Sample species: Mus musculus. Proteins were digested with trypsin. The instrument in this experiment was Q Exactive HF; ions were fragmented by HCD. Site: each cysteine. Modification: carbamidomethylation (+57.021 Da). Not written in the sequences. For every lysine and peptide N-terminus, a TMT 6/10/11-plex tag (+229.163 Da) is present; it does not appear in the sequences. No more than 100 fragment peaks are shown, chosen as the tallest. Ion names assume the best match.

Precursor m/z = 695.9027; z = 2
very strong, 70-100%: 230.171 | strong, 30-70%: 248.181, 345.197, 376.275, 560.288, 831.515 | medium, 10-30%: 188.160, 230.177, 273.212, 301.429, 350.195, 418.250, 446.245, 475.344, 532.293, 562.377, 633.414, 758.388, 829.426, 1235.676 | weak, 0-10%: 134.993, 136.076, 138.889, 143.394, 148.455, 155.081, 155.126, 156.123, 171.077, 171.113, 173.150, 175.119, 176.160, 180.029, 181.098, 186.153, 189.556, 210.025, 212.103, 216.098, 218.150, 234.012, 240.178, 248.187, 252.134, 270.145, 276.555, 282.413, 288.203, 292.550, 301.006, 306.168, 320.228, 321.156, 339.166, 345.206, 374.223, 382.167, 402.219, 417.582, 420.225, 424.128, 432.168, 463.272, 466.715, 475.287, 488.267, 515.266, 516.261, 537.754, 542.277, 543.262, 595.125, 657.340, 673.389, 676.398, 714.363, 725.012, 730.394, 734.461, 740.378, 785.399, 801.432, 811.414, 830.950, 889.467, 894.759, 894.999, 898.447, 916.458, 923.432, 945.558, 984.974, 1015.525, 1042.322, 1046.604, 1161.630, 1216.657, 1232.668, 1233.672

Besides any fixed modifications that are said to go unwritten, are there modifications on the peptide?
No, there is none to report.

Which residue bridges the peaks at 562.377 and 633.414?
Observed 71.037, residue mass 71.037, matched to alanine (A).

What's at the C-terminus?
It is lysine (K).

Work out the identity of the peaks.
376.275 y1 | 475.344 y2 | 562.377 y3 | 633.414 y4 | 734.461 y5 | 831.515 y6 | 945.558 y7 | 1046.604 y8 | 345.197 b1 | 446.245 b2 | 560.288 b3 | 657.340 b4 | 758.388 b5 | 829.426 b6 | 916.458 b7 | 1015.525 b8 | 542.277 b3-18 | 543.262 b3-17 | 740.378 b5-18 | 811.414 b6-18 | 898.447 b7-18 | 418.250 a2 | 532.293 a3 | 730.394 a5 | 801.432 a6 | 212.103 NP internal | 216.098 TN internal | 252.134 PTA-18 internal | 270.145 PTA internal | 230.171 cleaved tag

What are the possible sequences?
#1 DTNPTASVK (prob. 99%)

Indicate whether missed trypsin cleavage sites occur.
No, none.

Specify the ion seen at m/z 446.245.
The peak at m/z 446.245 belongs to b2, i.e. the first 2 residues (DT), charge 1+.